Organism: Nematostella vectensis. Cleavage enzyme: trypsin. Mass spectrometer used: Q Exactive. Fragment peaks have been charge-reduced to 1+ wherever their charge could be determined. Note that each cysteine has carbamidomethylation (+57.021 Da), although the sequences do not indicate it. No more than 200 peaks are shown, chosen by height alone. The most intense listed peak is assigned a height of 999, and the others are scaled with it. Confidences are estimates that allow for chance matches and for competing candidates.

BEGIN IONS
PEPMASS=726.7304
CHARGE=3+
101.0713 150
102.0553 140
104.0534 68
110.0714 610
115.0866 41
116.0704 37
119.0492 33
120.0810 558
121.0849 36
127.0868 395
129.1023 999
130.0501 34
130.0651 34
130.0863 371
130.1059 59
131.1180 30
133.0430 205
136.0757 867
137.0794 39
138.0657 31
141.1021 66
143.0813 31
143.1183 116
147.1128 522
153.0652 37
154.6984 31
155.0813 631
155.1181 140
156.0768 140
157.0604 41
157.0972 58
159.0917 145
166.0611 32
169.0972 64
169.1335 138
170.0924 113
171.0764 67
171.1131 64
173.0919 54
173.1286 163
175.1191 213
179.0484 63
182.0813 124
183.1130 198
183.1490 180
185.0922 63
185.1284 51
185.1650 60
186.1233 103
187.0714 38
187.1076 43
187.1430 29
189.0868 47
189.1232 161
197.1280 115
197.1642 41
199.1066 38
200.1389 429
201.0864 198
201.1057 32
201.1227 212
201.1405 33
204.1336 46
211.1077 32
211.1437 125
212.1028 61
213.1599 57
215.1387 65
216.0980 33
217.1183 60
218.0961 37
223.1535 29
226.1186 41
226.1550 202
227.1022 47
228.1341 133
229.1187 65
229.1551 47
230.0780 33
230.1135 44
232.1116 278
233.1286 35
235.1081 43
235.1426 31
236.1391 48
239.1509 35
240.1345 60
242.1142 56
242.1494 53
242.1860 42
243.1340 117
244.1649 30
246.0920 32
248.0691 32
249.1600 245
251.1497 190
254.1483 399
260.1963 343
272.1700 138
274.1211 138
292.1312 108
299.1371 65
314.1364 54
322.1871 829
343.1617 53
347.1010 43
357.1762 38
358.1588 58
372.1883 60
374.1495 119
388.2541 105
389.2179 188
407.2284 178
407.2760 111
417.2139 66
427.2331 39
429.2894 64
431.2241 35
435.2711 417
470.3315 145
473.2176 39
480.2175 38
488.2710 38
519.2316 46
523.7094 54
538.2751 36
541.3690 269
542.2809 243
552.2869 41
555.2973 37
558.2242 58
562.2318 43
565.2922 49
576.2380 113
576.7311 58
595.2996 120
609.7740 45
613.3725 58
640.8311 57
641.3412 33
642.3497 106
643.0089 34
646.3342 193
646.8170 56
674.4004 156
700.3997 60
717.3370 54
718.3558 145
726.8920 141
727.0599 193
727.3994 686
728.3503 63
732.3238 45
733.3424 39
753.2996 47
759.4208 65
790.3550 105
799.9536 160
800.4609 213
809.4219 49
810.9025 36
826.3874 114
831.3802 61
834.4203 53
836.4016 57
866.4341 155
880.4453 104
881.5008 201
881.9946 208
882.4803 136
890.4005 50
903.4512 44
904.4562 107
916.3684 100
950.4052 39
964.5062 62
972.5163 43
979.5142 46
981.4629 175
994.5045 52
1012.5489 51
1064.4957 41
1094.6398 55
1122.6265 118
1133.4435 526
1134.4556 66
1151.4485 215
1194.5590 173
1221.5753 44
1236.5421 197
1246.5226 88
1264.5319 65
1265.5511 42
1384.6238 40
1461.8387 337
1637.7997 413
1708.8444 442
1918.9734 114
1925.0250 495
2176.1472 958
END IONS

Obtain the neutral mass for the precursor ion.
2177.169 Da, which is the difference m/z − 1.00728 multiplied by 3.

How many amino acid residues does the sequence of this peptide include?
Its length is 19 residues.

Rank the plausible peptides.
GPVYYHNPRPVIEDAPLLK 99%

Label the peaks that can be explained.
imm. E 102.0553; imm. H 110.0714; a2 127.0868; y1-H2O 129.1023; y1-NH3 130.0863; imm. Y 136.0757; imm. Y+i 137.0794; y1 147.1128; b2 155.0813; y3^2 187.1430; a3 226.1550; b3-H2O 236.1391; y2-H2O 242.1860; b3 254.1483; y2 260.1963; internal-IED 358.1588; a4 389.2179; b4 417.2139; y4 470.3315; y5 541.3690; b11^2 640.8311; y16^3 642.3497; y12^2 674.4004; b6 717.3370; y14^2 799.9536; y14^2+i 800.4609; b14-NH3^2 810.9025; b7 831.3802; b16^2 903.4512; y17^2 1012.5489; y10 1094.6398; y13 1461.8387; b14 1637.7997; b15 1708.8444; b17 1918.9734; y16 1925.0250